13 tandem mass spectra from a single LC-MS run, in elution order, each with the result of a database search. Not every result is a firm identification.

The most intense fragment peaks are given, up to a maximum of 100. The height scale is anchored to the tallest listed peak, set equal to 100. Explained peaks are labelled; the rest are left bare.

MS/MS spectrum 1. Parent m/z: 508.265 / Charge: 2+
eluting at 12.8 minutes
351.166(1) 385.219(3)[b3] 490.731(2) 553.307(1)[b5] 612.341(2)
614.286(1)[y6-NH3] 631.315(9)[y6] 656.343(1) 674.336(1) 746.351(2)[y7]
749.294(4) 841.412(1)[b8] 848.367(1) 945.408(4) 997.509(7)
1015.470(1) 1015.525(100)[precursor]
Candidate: IRDPASSNR (fairly confident, 90%)

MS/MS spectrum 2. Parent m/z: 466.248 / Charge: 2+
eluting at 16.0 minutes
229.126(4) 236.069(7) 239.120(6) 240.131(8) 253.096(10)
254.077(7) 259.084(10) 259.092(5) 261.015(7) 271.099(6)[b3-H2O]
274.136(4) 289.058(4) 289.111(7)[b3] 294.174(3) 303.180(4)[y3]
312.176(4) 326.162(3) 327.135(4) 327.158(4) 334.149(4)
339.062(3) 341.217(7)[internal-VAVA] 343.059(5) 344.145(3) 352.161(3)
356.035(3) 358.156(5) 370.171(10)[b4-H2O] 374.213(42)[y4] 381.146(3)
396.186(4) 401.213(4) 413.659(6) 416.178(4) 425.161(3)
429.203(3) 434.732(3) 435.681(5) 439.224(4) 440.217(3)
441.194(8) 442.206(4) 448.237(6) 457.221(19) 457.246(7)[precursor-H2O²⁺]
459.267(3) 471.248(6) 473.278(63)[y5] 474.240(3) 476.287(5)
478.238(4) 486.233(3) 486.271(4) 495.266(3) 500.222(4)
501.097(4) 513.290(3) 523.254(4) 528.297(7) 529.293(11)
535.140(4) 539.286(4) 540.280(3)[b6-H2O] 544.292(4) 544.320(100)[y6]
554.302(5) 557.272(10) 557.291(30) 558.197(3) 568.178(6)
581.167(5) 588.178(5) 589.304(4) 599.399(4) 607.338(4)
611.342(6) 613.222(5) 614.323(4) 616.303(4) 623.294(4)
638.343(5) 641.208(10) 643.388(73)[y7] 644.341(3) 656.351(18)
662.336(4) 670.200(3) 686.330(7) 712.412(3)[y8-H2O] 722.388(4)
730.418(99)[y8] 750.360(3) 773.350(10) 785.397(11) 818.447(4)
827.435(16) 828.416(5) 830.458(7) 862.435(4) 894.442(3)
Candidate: NSSVAVAAGR (confident, 99%)

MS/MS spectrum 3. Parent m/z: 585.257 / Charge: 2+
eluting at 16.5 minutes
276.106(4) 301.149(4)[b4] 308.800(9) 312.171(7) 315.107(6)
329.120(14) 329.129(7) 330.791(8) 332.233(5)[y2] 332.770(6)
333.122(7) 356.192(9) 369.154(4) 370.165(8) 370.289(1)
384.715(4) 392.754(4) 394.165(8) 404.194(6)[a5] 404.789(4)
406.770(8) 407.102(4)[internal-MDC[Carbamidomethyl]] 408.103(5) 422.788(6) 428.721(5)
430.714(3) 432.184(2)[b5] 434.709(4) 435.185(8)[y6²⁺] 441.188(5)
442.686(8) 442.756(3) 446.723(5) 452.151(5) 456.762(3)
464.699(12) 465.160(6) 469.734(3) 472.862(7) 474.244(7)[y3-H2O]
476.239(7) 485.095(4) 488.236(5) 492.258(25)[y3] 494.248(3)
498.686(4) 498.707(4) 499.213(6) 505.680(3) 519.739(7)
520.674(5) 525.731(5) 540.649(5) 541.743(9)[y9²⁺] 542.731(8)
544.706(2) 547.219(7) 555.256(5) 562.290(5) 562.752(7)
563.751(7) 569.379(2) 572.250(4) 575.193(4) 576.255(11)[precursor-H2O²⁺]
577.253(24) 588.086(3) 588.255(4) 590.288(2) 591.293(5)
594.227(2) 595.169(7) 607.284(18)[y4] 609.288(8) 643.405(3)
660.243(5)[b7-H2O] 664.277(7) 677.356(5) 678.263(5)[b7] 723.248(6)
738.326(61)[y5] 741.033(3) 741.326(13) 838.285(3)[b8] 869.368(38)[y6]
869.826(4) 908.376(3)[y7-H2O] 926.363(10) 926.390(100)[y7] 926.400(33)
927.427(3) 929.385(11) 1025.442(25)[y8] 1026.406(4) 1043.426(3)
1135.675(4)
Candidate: SGVGMMDC[Carbamidomethyl]K[Carbamidomethyl]K (leaning, 70%)

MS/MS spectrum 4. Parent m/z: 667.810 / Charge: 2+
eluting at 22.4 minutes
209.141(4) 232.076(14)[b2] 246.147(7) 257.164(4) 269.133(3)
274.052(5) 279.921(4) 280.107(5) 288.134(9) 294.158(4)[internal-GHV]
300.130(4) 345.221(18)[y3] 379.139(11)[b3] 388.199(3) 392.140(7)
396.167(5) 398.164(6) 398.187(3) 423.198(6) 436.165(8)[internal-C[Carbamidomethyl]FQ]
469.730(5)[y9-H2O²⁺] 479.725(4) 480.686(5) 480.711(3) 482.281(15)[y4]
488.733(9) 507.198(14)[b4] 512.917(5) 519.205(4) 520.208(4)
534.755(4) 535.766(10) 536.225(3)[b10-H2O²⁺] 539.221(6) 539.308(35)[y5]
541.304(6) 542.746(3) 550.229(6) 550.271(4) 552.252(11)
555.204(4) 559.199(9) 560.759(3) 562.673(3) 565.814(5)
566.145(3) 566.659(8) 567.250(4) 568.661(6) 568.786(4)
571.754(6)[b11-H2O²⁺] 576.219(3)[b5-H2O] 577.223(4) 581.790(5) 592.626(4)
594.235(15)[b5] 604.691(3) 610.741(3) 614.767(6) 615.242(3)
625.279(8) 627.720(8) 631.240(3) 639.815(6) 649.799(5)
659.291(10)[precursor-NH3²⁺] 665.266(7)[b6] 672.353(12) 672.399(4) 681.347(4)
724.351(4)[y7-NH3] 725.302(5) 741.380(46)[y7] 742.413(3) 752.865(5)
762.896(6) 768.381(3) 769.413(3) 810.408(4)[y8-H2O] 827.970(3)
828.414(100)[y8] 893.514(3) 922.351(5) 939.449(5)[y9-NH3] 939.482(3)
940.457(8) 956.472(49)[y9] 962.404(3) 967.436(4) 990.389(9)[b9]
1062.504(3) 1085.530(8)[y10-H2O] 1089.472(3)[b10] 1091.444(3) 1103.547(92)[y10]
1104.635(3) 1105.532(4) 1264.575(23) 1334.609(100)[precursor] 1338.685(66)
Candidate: AC[Carbamidomethyl]FQSAMGHVAR (confident, 99%)

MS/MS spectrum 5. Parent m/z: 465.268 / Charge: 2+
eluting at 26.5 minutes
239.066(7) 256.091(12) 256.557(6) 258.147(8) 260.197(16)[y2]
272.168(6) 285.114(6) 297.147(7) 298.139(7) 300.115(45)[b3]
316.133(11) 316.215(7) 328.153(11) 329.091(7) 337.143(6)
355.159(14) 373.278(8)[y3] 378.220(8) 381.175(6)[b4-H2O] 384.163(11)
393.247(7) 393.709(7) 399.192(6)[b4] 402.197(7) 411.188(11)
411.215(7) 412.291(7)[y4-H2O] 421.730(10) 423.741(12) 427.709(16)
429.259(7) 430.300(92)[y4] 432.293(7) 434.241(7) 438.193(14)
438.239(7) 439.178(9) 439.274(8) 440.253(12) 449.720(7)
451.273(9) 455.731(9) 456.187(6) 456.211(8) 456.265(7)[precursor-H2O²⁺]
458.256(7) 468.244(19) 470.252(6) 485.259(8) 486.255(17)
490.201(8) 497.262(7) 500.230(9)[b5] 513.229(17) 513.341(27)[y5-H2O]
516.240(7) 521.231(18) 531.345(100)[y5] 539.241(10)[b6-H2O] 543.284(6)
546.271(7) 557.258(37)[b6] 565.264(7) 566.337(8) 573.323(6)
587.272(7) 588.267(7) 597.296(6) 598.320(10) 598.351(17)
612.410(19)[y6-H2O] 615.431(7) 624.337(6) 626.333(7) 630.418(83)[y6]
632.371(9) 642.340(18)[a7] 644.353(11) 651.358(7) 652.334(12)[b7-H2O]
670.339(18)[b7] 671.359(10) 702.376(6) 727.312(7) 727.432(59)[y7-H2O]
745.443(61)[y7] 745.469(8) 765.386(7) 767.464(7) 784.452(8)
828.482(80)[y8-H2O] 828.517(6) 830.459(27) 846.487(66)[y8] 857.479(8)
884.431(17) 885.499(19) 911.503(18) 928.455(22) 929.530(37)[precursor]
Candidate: T[Dehydrated]TDVTGIIK (tentative, 50%) / TT[Dehydrated]DVTGIIK (doubtful, 30%) / TTD[Dehydrated]VTGIIK (doubtful, 10%)

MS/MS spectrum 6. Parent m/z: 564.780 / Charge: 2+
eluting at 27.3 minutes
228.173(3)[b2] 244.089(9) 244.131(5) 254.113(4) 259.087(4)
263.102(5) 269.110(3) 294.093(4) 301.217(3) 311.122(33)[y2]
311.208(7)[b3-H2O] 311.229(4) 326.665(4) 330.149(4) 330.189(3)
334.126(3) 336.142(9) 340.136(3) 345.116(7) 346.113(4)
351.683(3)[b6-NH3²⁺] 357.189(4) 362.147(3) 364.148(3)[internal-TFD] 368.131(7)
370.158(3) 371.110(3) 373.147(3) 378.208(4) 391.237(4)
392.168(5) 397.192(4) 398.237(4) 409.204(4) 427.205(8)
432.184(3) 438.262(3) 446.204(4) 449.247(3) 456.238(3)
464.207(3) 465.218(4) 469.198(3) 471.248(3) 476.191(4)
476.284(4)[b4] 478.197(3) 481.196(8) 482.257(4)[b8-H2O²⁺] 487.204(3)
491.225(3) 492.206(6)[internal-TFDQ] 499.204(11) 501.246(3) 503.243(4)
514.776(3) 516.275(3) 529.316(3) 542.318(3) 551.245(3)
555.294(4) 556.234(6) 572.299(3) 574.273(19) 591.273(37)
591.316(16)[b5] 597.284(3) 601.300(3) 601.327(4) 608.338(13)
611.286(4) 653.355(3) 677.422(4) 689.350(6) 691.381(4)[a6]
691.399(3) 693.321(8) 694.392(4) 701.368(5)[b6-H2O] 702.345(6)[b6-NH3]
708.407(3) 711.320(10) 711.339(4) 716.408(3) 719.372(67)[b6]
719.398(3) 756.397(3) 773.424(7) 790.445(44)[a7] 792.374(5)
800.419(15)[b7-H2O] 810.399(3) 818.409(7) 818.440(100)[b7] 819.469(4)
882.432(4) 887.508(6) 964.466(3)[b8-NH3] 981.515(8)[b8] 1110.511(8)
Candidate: KVTFDQVYE (confident, 98%)

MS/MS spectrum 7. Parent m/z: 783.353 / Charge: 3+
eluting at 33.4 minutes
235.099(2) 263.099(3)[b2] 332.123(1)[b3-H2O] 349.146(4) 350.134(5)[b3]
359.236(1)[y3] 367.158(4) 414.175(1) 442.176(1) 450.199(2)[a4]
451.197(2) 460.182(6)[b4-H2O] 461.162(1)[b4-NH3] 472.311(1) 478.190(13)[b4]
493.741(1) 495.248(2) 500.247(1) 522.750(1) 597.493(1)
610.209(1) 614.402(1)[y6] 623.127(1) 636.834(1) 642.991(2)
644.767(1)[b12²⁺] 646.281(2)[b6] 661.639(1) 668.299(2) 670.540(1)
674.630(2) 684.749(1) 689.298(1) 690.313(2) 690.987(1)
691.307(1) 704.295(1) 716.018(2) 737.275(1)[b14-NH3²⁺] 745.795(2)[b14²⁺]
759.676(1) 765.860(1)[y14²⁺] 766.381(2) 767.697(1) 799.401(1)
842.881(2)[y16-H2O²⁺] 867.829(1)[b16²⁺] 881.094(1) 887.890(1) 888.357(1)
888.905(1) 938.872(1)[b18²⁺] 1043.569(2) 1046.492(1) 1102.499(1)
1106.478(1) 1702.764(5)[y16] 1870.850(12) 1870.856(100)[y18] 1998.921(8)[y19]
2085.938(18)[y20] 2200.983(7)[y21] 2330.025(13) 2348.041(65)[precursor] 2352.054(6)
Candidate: FDSQPAGDFAHDDSDEAALALR (confident, 99%)

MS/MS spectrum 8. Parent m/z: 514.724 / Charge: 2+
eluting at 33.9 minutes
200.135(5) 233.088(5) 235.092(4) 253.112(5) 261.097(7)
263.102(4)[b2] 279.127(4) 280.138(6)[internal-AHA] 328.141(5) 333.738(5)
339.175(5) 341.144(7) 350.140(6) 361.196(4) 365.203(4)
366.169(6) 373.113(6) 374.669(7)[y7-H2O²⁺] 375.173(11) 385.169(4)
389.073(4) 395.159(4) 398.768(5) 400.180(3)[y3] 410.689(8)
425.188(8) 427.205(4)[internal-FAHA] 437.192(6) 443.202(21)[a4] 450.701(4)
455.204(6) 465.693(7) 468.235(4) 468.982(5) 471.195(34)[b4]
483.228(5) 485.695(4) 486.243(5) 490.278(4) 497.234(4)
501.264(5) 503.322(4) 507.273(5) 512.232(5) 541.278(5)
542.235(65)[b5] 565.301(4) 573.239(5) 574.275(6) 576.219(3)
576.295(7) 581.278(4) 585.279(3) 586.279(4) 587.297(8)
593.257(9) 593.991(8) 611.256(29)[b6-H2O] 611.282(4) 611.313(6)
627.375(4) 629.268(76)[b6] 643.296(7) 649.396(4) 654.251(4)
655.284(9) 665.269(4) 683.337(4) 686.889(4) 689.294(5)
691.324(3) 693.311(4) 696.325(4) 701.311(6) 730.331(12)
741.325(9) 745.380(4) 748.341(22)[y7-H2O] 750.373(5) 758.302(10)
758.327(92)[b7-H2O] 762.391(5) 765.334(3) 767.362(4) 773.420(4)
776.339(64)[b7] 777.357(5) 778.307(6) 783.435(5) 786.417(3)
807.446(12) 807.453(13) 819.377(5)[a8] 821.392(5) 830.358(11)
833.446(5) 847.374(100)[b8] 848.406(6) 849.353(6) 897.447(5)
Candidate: DFAHASFAY (confident, 98%)

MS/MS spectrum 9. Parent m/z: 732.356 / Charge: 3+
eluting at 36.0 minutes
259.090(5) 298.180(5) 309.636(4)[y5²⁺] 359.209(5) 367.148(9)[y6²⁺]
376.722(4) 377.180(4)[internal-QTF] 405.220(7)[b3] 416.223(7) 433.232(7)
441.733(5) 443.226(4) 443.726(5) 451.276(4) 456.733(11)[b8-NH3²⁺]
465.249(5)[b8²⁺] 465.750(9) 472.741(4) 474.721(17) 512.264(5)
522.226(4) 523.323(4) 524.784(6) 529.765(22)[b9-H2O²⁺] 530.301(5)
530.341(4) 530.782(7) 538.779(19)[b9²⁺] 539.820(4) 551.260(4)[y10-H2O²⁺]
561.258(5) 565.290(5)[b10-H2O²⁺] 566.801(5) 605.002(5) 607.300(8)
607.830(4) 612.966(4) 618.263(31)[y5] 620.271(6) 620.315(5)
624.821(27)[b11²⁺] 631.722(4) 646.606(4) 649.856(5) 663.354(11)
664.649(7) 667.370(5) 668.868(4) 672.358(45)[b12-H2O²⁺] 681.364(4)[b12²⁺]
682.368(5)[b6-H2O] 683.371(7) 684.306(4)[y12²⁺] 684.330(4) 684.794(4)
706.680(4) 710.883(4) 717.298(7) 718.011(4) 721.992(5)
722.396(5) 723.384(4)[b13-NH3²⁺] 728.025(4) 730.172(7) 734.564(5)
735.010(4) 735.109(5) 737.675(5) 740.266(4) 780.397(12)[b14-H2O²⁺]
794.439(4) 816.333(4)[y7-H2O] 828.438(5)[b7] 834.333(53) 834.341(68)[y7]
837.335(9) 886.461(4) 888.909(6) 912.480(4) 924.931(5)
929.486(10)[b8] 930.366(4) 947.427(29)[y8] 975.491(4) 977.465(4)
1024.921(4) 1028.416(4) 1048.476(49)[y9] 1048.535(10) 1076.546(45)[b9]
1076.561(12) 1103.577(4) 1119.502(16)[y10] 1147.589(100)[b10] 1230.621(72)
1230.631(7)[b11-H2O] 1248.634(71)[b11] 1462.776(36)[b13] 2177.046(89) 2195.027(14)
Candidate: TFRPPTQTFATITDPC[Carbamidomethyl]DAR (confident, 99%)

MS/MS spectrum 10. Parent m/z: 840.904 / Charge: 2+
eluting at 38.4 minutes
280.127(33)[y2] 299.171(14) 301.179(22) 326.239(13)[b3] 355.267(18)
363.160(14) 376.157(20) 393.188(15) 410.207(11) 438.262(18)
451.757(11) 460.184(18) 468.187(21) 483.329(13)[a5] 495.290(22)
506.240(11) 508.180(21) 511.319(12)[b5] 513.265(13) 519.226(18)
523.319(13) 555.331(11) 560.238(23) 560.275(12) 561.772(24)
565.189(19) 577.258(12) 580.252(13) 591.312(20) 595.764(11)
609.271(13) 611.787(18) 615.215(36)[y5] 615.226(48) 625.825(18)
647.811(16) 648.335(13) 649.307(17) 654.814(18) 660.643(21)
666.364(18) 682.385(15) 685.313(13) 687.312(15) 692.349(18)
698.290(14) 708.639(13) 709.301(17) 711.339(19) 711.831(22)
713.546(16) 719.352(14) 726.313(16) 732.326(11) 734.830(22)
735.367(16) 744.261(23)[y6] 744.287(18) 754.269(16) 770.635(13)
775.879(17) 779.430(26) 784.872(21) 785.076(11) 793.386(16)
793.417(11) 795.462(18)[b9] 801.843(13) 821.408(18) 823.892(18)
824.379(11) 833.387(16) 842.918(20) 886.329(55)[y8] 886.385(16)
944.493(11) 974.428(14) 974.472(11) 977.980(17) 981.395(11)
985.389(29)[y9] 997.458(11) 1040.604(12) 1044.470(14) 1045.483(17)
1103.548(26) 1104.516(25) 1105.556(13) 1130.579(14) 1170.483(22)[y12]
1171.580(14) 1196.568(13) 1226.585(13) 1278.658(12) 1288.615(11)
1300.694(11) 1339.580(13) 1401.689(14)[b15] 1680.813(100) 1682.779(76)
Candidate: IVLGQGGAVAAEPAEFN with a potassium ion in place of a proton (+37.956 Da) (unlocalised) (tentative, 40%)

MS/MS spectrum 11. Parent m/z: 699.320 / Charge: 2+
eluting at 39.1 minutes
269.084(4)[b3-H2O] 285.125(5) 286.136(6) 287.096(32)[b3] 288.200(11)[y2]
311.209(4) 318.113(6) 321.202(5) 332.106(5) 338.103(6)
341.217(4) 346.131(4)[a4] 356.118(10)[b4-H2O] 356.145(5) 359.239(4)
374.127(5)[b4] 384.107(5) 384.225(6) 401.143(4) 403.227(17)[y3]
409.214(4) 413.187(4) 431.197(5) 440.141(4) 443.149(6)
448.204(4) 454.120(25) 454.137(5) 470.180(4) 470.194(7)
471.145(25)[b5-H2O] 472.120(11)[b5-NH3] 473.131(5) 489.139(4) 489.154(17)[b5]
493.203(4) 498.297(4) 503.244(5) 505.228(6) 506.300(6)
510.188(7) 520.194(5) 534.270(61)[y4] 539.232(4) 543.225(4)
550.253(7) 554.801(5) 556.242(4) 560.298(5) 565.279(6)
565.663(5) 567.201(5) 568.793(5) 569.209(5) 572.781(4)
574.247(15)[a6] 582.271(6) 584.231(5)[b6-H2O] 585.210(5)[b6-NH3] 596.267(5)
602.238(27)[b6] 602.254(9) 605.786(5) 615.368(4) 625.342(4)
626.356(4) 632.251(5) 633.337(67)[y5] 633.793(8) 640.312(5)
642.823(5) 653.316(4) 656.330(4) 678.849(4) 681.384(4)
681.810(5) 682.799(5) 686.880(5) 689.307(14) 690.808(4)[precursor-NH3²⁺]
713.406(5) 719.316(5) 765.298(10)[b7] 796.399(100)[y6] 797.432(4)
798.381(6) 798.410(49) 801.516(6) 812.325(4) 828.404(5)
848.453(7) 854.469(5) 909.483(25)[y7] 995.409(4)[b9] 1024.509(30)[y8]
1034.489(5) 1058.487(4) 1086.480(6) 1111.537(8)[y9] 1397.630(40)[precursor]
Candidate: N[Deamidated]GNSDIYVMDLR (fairly confident, 90%) / NGN[Deamidated]SDIYVMDLR (doubtful, 5%)

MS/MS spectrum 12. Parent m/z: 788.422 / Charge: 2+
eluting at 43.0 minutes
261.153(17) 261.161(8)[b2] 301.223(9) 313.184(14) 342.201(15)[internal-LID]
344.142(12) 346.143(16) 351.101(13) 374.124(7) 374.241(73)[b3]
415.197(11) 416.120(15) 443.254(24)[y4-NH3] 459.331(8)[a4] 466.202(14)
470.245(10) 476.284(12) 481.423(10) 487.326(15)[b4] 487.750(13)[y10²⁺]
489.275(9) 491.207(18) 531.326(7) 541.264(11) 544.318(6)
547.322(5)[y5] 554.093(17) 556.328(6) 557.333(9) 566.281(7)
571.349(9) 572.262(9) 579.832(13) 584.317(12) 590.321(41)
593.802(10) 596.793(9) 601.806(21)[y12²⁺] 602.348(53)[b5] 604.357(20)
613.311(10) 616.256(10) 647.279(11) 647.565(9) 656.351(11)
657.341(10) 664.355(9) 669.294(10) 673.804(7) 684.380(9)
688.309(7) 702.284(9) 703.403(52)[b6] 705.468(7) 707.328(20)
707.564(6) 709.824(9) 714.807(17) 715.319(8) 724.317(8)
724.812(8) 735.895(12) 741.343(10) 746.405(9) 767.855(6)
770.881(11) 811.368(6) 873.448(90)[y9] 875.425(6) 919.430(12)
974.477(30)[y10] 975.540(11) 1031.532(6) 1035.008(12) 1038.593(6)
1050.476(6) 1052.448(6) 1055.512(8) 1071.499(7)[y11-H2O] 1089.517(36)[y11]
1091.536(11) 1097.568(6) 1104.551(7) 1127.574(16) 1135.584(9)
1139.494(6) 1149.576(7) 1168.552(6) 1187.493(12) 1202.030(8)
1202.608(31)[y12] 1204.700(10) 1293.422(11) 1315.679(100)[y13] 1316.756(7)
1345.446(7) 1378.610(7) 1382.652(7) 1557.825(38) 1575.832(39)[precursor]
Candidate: FILIDTPGGDSAITR (fairly confident, 85%)

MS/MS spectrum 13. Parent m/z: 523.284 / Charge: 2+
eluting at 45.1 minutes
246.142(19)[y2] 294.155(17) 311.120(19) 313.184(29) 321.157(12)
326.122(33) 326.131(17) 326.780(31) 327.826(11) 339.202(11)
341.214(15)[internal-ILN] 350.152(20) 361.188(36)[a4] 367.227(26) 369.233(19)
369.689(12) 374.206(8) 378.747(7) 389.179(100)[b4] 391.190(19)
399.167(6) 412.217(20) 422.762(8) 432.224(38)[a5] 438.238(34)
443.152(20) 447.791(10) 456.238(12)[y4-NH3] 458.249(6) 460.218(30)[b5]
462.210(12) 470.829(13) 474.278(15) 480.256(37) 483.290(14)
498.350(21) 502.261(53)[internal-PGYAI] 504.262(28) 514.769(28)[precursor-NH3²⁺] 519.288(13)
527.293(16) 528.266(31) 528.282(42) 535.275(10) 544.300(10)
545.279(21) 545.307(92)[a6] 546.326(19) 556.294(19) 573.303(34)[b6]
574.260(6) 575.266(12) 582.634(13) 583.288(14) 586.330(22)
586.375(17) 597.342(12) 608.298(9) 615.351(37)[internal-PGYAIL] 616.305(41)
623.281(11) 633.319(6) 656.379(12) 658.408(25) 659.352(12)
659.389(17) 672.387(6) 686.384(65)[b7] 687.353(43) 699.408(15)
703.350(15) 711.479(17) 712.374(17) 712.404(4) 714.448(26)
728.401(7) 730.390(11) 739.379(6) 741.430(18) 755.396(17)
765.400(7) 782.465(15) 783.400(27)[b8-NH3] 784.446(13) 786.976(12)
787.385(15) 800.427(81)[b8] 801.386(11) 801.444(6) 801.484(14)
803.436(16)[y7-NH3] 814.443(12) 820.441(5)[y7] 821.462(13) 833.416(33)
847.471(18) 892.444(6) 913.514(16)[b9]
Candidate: APGYAILNLN (confident, 99%)

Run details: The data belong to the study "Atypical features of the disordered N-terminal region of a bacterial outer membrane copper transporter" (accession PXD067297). The sample under study is from Caulobacter vibrioides NA1000. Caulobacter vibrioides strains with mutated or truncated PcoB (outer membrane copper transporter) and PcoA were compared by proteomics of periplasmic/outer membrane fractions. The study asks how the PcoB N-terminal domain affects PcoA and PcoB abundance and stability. Sample conditions: strain: NA1000; medium: PYE. Protein digestion was performed with trypsin. The experiment used timsTOF Pro as its mass spectrometer.